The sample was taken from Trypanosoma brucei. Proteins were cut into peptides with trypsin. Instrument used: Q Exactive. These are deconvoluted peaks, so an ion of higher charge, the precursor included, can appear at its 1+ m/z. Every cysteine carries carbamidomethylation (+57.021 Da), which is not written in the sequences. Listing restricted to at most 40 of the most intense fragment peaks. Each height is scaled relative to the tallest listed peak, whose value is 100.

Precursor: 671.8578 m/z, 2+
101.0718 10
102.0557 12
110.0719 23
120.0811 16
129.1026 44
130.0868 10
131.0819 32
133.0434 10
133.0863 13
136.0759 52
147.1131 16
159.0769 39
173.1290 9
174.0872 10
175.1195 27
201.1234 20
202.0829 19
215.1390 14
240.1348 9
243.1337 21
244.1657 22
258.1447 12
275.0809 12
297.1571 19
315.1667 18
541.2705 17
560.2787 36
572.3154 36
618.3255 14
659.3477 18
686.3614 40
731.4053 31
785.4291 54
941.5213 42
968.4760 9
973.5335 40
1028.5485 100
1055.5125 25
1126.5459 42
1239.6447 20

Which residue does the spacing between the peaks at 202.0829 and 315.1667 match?
Gap: 113.0838 | Match: leucine or isoleucine (L/I) | Residue mass: 113.0841

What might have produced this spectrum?
NSLSGVVNPSNVR
Estimated confidence: 0.99

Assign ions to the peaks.
174.0872 a2 | 175.1195 y1 | 202.0829 b2 | 240.1348 int. LSG-H2O | 258.1447 int. LSG | 297.1571 b3-H2O | 315.1667 b3 | 541.2705 b6-NH3 | 572.3154 y5 | 686.3614 y6 | 785.4291 y7 | 941.5213 y9 | 1028.5485 y10